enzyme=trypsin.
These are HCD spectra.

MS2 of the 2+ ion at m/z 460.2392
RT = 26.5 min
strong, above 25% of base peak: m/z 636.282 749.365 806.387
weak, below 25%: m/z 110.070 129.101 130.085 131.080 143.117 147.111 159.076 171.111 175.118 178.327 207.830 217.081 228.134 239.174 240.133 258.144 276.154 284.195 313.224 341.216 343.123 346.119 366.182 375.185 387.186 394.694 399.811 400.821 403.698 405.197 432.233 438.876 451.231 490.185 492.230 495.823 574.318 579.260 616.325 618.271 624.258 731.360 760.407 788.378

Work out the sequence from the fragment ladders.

The precursor's neutral mass is 918.464 Da, given m/z 460.2392 and charge 2+.

From the C-terminus, the y series, with water plus one proton (19.018) as its origin:
y1 147.111: +128.093 = K
y2 276.154: +129.043 = E
y3 405.197: +129.043 = E
y4 492.230: +87.033 = S
y5 579.260: +87.030 = S
y6 636.282: +57.022 = G
y7 749.365: +113.083 = L/I
y8 806.387: +57.022 = G
Remainder from the last y ion to MH+: 113.08 = L/I

The b ladder begins at 1.007 (a proton) and is read from the N-terminus:
b2 171.111: +170.104 = possibly A + V, or G + L/I
b3 284.195: +113.084 = L/I
b4 341.216: +57.021 = G

The match is LGLGSSEEK (calculated mass 918.466 Da). The ladders do not distinguish L from I.

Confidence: confident
Peaks accounted for:
mz,ion
147.11,y1
276.15,y2
405.20,y3
492.23,y4
579.26,y5
636.28,y6
749.37,y7
375.19,y7^2+
806.39,y8
403.70,y8^2+
171.11,b2
284.20,b3
341.22,b4
129.10,y1-H2O
130.09,y1-NH3
258.14,y2-H2O
387.19,y3-H2O
618.27,y6-H2O
731.36,y7-H2O
366.18,y7-H2O^2+
788.38,y8-H2O
394.69,y8-H2O^2+
143.12,a2
313.22,a4
451.23,precursor-H2O^2+
217.08,SE internal
228.13,GLG internal